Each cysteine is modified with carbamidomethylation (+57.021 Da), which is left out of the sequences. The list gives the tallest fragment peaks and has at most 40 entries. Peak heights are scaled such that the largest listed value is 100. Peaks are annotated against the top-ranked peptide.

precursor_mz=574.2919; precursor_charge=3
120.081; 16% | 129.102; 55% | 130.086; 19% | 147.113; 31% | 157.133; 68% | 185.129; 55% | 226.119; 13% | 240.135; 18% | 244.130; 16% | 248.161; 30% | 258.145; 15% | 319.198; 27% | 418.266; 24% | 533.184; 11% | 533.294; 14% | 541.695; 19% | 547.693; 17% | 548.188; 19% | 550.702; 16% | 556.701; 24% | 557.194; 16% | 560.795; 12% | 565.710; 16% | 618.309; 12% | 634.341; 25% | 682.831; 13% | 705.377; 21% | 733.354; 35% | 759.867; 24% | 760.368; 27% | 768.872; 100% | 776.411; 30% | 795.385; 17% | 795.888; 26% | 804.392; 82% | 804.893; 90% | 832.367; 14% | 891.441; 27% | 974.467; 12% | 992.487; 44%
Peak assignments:
  147.11 y1 +K
  248.16 y2 +T
  319.20 y3 +A
  418.27 y4 +V
  533.29 y5 +D
  634.34 y6 +T
  705.38 y7 +A
  776.41 y8 +A
  891.44 y9 +D
  992.49 y10 +T
  560.80 y11(2+) +K
  618.31 y12(2+) +D
  682.83 y13(2+) +E
  733.35 y14(2+) +T
  768.87 y15(2+) +A
  804.39 y16(2+) +A
  185.13 b2 +IA
  129.10 y1-H2O
  130.09 y1-NH3
  258.15 y5-H2O(2+)
  759.87 y15-H2O(2+)
  795.39 y16-H2O(2+)
  157.13 a2
  244.13 internal-DK
  760.37 y15-H2O(2+) M+1
  795.89 y16-H2O(2+) M+1
  804.89 y16(2+) M+1
Rank 1: IAATEDKTDAATDVATK, probability 99%
Mods: none
Formula: C71H121N19O30
Monoisotopic mass: 1719.8527 Da
Intensity explained: 82%
Bonds covered: 16 of 16
Protein's organism: Pisum sativum

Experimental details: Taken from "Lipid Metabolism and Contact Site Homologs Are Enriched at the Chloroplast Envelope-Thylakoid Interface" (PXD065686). The sample was obtained from Lathyrus oleraceus. Sample conditions: material: chloroplast membrane fraction; extract: sucrose gradient membrane fraction, in-gel tryptic digest. The protease here was trypsin. The instrument in this experiment was Orbitrap Eclipse.